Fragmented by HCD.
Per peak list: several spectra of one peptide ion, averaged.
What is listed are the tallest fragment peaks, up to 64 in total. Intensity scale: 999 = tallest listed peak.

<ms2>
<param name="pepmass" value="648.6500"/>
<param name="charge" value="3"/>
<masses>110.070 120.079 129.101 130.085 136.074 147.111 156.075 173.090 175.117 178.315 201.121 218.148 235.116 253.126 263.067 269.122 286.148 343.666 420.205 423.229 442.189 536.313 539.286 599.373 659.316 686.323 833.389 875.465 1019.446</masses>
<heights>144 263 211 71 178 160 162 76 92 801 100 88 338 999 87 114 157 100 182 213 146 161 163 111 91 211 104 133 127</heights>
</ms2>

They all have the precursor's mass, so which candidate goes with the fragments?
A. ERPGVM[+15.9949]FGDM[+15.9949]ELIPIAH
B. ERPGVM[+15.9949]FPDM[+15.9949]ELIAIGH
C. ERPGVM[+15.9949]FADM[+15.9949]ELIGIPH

Result: C, ERPGVM[+15.9949]FADM[+15.9949]ELIGIPH. The matched b and y ions number 6 for A, 6 for B and 10 for C.

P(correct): 99%
What each peak is: imm(H) 110.070, imm(F) 120.079, y1 156.075, y2-18 235.116, y2 253.126, internal DM[+15.9949] 263.067, b2-17 269.122, b2 286.148, b6(2+) 343.666, y4 423.229, y5 536.313, b5 539.286, b6 686.323, b7 833.389, b9 1019.446